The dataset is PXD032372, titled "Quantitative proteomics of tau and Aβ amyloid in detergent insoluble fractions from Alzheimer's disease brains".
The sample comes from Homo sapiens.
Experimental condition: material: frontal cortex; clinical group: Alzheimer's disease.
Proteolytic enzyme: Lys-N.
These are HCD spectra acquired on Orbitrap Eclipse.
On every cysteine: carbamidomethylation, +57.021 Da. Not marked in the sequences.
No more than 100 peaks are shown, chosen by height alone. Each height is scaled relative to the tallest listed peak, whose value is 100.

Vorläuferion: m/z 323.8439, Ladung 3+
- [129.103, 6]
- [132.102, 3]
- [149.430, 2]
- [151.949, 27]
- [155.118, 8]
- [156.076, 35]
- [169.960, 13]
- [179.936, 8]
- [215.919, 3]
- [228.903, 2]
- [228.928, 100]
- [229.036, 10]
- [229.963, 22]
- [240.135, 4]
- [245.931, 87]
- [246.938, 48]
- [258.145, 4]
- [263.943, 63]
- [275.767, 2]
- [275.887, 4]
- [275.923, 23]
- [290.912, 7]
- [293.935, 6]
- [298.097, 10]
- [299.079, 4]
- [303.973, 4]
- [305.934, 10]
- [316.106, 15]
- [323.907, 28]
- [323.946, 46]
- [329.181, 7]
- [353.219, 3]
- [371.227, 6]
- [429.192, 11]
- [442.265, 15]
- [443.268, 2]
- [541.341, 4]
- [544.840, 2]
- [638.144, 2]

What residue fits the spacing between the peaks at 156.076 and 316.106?
That is a gap of 160.030, so it matches cysteine (C) with carbamidomethylation (residue mass 160.031).

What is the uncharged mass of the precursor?
Subtract 1.00728 from the m/z and multiply the result by 3: 968.510 Da.

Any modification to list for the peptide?
Negative.

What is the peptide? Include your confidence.
KEIAVLCH, probability 0.99

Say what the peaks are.
y(1) 156.08 | y(2) 316.11 | b(4) 442.27 | y(3) 429.19 | y(2)-H2O 298.10 | b(3) 371.23 | b(5) 541.34 | b(2)-H2O 240.14 | b(2) 258.15 | b(3)-H2O 353.22 | b(4) 13C 443.27

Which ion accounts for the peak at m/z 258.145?
The peak at m/z 258.145 is b(2): the first 2 residues (KE), charge 1+.